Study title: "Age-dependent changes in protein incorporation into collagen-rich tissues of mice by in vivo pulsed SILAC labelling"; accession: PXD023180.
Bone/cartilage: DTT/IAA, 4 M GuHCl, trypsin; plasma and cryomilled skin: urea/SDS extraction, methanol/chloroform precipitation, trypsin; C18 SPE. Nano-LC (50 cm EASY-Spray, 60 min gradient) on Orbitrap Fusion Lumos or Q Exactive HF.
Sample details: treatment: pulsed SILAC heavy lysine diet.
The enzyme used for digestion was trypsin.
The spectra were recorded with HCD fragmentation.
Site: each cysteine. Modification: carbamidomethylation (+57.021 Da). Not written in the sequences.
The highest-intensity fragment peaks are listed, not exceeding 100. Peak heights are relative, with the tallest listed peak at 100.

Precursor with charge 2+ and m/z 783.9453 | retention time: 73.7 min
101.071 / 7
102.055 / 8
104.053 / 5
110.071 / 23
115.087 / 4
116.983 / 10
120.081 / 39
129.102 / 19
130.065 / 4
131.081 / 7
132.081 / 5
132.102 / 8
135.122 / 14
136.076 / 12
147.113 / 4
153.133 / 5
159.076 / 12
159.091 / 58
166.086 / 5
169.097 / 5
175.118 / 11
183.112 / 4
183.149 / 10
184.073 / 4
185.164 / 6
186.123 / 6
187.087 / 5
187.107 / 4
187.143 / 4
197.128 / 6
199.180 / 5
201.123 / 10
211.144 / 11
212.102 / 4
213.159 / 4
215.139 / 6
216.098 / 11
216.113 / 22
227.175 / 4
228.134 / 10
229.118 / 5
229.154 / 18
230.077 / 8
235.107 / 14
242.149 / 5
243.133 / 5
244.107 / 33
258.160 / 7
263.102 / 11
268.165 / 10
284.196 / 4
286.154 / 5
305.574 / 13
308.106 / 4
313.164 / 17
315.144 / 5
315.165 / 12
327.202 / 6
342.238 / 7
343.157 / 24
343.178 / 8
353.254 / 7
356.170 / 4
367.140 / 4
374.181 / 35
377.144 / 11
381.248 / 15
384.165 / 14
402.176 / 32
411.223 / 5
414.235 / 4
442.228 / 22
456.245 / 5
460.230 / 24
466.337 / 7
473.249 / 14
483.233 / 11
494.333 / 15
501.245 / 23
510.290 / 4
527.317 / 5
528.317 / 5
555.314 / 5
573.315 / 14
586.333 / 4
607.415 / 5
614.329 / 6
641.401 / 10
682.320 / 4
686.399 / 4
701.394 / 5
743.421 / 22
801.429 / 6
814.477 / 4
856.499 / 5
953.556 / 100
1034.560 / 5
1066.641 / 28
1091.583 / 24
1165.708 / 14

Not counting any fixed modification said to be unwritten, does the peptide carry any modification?
Yep: a heavy SILAC label on K14.

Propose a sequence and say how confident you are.
SAGWVIPIGLLFCK(+6.02) (confidence 99%)

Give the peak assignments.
[(120.081, "immonium F"), (131.081, "a2"), (135.122, "y1-H2O"), (153.133, "y1"), (159.076, "b2"), (159.091, "immonium W"), (216.098, "b3"), (268.165, "int(PIG)"), (284.196, "int(IGL)"), (313.164, "y2"), (315.144, "int(AGW)"), (343.178, "int(GWV)"), (374.181, "a4"), (381.248, "int(IPIG)"), (384.165, "b4-H2O"), (402.176, "b4"), (460.230, "y3"), (473.249, "a5"), (483.233, "b5-H2O"), (494.333, "int(PIGLL)"), (501.245, "b5"), (573.315, "y4"), (586.333, "a6"), (614.329, "b6"), (641.401, "int(PIGLLF)"), (686.399, "y5"), (743.421, "y6"), (856.499, "y7"), (953.556, "y8"), (1066.641, "y9"), (1165.708, "y10")]

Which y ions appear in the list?
y1, y2, y3, y4, y5, y6, y7, y8, y9 and y10.

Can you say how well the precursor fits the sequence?
The calculated m/z equals 783.9440; accordingly, the error equals +1.6 ppm.

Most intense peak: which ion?
m/z 953.556 represents y8, namely the last 8 residues (PIGLLFCK), charge 1+.